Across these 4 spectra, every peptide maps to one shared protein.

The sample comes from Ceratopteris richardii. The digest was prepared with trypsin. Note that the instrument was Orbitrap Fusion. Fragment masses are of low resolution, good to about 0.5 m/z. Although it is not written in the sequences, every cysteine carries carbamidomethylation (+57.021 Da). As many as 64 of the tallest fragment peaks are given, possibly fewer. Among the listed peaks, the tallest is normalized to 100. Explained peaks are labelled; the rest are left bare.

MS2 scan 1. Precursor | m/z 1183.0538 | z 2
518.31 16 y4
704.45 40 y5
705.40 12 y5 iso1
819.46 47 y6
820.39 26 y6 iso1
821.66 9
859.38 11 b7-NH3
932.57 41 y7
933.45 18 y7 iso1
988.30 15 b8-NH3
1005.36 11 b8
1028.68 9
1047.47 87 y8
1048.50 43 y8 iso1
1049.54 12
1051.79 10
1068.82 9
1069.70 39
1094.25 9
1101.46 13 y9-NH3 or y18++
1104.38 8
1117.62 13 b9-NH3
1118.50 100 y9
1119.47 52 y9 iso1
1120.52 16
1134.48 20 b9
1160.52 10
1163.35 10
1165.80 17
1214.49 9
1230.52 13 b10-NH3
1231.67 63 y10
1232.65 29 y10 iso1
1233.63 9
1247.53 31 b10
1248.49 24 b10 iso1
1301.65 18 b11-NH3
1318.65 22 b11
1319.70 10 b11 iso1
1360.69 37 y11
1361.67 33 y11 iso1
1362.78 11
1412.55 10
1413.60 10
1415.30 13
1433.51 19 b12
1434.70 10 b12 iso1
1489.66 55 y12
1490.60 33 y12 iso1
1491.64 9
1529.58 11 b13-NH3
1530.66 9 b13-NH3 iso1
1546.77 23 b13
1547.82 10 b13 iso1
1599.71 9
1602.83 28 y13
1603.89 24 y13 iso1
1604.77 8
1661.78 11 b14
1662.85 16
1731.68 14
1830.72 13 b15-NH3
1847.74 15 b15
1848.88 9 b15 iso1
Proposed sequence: YVEENQLEELADLDWGQWK
Match probability: 99%

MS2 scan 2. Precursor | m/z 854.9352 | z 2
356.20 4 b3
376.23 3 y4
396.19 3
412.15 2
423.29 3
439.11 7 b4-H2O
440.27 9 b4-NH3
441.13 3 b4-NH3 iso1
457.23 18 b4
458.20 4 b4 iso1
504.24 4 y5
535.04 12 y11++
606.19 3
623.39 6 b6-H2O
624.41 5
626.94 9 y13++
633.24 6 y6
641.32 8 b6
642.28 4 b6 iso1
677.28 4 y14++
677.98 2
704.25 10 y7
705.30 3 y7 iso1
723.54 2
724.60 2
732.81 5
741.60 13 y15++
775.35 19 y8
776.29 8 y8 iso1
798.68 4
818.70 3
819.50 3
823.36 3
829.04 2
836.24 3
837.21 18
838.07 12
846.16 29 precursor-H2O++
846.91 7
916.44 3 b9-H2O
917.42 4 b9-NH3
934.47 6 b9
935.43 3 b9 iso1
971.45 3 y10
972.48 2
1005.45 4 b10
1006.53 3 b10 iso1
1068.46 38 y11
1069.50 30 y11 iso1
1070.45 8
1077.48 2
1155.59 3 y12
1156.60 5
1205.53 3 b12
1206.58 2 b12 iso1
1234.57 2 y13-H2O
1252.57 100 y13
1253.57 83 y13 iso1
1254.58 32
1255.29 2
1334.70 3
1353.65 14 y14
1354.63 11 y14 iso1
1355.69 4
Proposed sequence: LNQTPSPPVAAEQGSGR
Match probability: 99%

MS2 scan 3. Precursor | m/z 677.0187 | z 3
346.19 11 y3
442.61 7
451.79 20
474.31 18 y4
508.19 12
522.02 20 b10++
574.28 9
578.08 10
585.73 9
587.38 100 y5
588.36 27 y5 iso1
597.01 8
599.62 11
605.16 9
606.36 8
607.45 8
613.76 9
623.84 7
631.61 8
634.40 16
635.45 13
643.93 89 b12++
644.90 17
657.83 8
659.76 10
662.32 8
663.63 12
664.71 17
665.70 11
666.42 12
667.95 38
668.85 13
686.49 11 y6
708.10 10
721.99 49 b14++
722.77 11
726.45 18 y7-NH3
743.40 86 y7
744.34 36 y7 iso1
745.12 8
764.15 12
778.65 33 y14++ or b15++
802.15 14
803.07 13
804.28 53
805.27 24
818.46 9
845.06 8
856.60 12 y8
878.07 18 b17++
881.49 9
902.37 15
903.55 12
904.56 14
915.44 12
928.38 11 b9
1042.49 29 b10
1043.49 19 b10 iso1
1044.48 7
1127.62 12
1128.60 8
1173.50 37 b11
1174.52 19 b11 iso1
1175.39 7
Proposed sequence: FPASADEPLNMLGVIQAQK
Match probability: 99%

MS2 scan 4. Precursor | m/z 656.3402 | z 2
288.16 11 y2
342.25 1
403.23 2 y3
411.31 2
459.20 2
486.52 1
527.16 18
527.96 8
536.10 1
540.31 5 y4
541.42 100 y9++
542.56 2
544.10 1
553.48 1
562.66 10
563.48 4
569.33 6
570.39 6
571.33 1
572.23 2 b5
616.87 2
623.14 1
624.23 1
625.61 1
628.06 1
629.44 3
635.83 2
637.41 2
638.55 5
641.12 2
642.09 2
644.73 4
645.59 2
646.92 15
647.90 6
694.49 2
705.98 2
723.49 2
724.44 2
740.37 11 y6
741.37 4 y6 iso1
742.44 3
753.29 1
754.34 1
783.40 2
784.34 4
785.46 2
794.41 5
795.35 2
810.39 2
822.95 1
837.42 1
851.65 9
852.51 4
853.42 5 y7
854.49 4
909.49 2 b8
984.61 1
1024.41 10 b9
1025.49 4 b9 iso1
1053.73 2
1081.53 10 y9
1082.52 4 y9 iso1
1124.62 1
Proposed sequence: TEPMISIHDLR
Match probability: 99%

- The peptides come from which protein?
  2-carboxy-D-arabinitol-1-phosphatase (KP509_26G038700, A0A8T2RLU1).

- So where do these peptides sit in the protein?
  TEPMISIHDLR (228-238), LNQTPSPPVAAEQGSGR (357-373), FPASADEPLNMLGVIQAQK (395-413), YVEENQLEELADLDWGQWK (459-477).

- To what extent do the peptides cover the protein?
  The sequence coverage is 66 of 611 residues, equal to 11%.